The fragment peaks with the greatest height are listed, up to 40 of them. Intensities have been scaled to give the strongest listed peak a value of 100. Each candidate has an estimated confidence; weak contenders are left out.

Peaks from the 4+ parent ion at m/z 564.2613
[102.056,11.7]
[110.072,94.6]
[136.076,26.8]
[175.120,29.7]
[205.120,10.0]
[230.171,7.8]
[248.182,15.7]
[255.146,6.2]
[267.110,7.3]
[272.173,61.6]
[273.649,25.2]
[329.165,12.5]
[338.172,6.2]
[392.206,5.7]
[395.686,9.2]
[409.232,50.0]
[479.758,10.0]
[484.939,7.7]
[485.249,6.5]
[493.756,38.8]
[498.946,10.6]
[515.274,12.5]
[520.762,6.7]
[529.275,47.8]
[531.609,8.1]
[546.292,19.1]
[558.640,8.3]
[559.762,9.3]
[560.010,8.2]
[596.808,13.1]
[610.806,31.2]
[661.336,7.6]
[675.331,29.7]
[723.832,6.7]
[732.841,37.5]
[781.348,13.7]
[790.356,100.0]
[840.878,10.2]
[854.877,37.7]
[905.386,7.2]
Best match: [+229.1629]-RHYNGEAYEDDEHHPR - very high, 99%
Calculated mass: 2253.0150 Da; Precursor mass error: +0.5 ppm; Intensity explained: 87%; Backbone bonds with an ion: 10 of 15; Source protein: DnaJ homolog subfamily A member 1 (DNAJA1, P31689); Protein positions: 374-389; Neutral mass: 2253.016 Da; Order not shown by the fragments: R1-E6
Interpreted peaks: 175.120 y1; 272.173 y2; 409.232 y3; 205.120 y3++; 546.292 y4; 273.649 y4++; 675.331 y5; 338.172 y5++; 790.356 y6; 395.686 y6++; 905.386 y7; 493.756 b6++; 529.275 b7++; 610.806 b8++; 732.841 b10++; 854.877 b12++; 255.146 y2-NH3; 392.206 y3-NH3; 329.165 y5-H2O++; 520.762 b7-NH3++; 723.832 b10-H2O++; 781.348 b11-H2O++; 559.762 prec-H2O++++; 560.010 prec-NH3++++; 267.110 int. EH; 102.056 Imm-E; 110.072 Imm-H; 136.076 Imm-Y; 230.171 cleaved tag

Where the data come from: Origin (species): Homo sapiens. Peptides were generated by digestion with trypsin. Acquired on Q Exactive.